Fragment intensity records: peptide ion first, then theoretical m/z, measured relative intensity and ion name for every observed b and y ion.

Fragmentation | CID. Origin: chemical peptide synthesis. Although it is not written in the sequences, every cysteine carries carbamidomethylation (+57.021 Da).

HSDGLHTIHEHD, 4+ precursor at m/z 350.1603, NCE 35
<pre>
444.702 , 999 y7²⁺
296.803 , 777 y7³⁺
422.199 , 717 b11³⁺
340.125 , 474 b3
397.147 , 454 b4
376.172 , 394 y6²⁺
324.148 , 373 b6²⁺
333.498 , 363 b9³⁺
334.498 , 293 y8³⁺
420.858 , 272 y11³⁺
400.146 , 242 y3
510.231 , 192 b5
271.104 , 182 y2
529.754 , 182 y9²⁺
134.045 , 172 y1
269.106 , 172 y4²⁺
374.672 , 161 b7²⁺
537.205 , 141 y4
564.265 , 141 b10²⁺
431.214 , 111 b8²⁺
353.505 , 101 y9³⁺
391.848 , 81 y10³⁺
499.744 , 71 b9²⁺
325.648 , 61 y5²⁺
225.098 , 50 b2
650.289 , 40 y5
251.117 , 30 y6³⁺
255.619 , 30 b5²⁺
287.812 , 30 b8³⁺
501.244 , 30 y8²⁺
587.268 , 30 y10²⁺
751.337 , 30 y6
136.055 , 20 y2²⁺
250.117 , 10 b7³⁺
</pre>

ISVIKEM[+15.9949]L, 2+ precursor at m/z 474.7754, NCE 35
<pre>
748.427 , 999 y6
649.359 , 689 y5
201.123 , 310 b2
835.459 , 310 y7
536.275 , 300 y4
374.717 , 250 y6²⁺
409.228 , 230 b7²⁺
413.276 , 110 b4
300.192 , 100 b3
817.449 , 100 b7
418.233 , 80 y7²⁺
408.180 , 30 y3
279.137 , 20 y2
670.413 , 20 b6
</pre>

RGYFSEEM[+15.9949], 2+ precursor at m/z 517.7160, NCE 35
<pre>
869.379 , 999 b7
740.336 , 679 b6
166.053 , 360 y1
524.262 , 320 b4
295.096 , 250 y2
611.294 , 230 b5
377.193 , 130 b3
511.170 , 100 y4
658.239 , 80 y5
424.138 , 70 y3
435.193 , 60 b7²⁺
214.130 , 20 b2
821.302 , 20 y6
370.672 , 10 b6²⁺
</pre>